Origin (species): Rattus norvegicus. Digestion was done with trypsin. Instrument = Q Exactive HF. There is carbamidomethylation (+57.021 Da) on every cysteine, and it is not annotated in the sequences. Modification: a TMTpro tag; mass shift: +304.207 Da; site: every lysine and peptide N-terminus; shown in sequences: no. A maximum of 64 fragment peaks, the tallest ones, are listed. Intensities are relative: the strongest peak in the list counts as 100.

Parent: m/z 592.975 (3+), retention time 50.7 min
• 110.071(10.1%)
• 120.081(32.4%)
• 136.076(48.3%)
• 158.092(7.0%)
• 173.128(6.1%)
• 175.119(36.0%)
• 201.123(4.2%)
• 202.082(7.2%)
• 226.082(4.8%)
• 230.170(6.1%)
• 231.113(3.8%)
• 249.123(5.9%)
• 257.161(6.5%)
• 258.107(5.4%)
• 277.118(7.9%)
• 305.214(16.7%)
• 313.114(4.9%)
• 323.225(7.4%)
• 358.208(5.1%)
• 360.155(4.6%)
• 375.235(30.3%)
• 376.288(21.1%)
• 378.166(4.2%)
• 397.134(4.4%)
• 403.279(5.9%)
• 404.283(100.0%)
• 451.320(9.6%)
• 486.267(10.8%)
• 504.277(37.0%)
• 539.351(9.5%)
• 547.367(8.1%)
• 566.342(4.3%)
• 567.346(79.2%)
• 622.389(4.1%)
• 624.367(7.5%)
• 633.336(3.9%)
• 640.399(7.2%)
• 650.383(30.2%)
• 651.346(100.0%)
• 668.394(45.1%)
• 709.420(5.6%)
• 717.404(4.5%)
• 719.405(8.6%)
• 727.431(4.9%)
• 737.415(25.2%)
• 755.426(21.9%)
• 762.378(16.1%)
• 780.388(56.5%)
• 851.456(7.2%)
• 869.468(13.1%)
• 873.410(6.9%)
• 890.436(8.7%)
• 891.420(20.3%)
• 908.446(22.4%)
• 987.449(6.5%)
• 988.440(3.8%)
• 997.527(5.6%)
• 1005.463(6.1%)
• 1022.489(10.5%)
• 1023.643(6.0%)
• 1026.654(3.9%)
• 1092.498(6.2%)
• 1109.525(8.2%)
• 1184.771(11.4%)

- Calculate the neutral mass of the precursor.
  The neutral mass is 1775.903 Da, from (m/z − 1.00728) × 3.

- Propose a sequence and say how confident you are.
  VYTSNQEFETVR (0.99)

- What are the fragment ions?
  175.119 -> y1, 375.235 -> y3, 504.277 -> y4, 651.346 -> y5, 780.388 -> y6, 908.446 -> y7, 1022.489 -> y8, 1109.525 -> y9, 404.283 -> b1, 567.346 -> b2, 668.394 -> b3, 755.426 -> b4, 869.468 -> b5, 997.527 -> b6, 158.092 -> y1-NH3, 257.161 -> y2-NH3, 358.208 -> y3-NH3, 486.267 -> y4-H2O, 633.336 -> y5-H2O, 762.378 -> y6-H2O, 890.436 -> y7-H2O, 891.420 -> y7-NH3, 1005.463 -> y8-NH3, 1092.498 -> y9-NH3, 650.383 -> b3-H2O, 737.415 -> b4-H2O, 851.456 -> b5-H2O, 376.288 -> a1, 539.351 -> a2, 640.399 -> a3, 727.431 -> a4, 173.128 -> int TV-CO, 201.123 -> int TV, 202.082 -> int SN, 249.123 -> int EF-CO, 258.107 -> int QE, 277.118 -> int EF, 360.155 -> int FET-H2O, 378.166 -> int FET, 120.081 -> immonium F, 136.076 -> immonium Y, 305.214 -> whole tag

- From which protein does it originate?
  Ubiquitin carboxyl-terminal hydrolase 47 (Usp47, A0A8I6A571), residues 1105 to 1116.